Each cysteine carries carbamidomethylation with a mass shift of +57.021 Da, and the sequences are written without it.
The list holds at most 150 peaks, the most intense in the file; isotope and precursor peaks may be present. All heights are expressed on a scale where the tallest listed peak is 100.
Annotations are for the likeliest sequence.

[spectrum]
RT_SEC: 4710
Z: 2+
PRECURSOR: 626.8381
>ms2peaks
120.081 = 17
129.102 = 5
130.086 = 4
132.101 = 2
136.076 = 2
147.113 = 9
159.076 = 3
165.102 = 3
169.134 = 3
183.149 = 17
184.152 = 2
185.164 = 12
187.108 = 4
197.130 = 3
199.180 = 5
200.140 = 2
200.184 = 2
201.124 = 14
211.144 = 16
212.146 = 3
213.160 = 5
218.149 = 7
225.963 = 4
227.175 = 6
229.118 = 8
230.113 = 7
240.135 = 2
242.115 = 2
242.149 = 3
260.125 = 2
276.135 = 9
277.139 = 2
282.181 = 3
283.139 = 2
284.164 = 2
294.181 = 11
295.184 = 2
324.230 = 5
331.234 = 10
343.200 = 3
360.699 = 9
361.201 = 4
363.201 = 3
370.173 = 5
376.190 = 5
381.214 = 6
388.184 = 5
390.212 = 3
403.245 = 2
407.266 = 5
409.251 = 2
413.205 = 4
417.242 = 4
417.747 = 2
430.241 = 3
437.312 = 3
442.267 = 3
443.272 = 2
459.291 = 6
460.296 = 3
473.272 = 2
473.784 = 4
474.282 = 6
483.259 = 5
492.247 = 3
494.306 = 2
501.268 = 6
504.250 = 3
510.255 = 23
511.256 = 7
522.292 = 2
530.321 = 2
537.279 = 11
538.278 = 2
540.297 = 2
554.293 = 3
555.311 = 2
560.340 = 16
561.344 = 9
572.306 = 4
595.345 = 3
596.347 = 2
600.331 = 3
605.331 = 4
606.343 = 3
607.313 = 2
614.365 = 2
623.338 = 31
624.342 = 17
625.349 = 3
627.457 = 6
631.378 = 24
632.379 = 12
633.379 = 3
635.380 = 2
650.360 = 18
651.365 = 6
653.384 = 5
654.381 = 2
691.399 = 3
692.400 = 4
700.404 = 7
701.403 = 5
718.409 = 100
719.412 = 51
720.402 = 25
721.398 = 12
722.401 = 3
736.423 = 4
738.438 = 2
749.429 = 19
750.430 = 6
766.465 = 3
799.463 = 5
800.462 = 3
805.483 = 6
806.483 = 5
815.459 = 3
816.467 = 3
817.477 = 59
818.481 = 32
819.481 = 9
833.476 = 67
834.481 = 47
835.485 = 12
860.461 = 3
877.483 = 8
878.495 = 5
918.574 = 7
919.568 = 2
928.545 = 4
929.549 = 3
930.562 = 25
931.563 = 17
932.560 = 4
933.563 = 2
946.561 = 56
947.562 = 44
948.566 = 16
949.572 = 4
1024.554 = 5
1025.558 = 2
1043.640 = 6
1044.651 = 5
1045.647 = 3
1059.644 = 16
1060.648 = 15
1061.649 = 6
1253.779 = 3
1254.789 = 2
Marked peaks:
ion	m/z
immonium F	120.081
a2	201.124
b2	229.118
b3	376.190
y3	390.212
y7-H2O(2+)	430.241
b4	504.250
y4	537.279
y4 iso1	538.278
y5	650.360
y5 iso1	651.365
y6	749.429
y6 iso1	750.430
y7-NH3	860.461
y7	877.483
y8	1024.554
y8 iso1	1025.558
Leading candidate: DLFQVIFNTR - high
PTMs: none
Molecular formula: C58H89N15O16
Calculated mass: 1251.6612 Da
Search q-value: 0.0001
Measured neutral mass: 1251.662 Da
Residues whose order the peaks leave open: D1-L2, N8-R10
Probable second peptide in the scan: LPPVSEPLLLVSATQLAK/3 at m/z 626.04, with y1 147.113, b2 211.144, y2 218.149, y3 331.234, b4 407.266, y4 459.291, y5 560.340, b6 623.338, y6 631.378, y7 718.409, y8 817.477, b8 833.476, y9 930.562, b9 946.561, y10 1043.640, b10 1059.644, y12 1253.779

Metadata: This sample is of Scophthalmus maximus origin. Recorded for this sample: material: liver lipid droplets; time: 48 hours post-injection; treatment: PBS injection (control). Proteolysis: trypsin. Instrument: Q Exactive HF (fragmentation by HCD).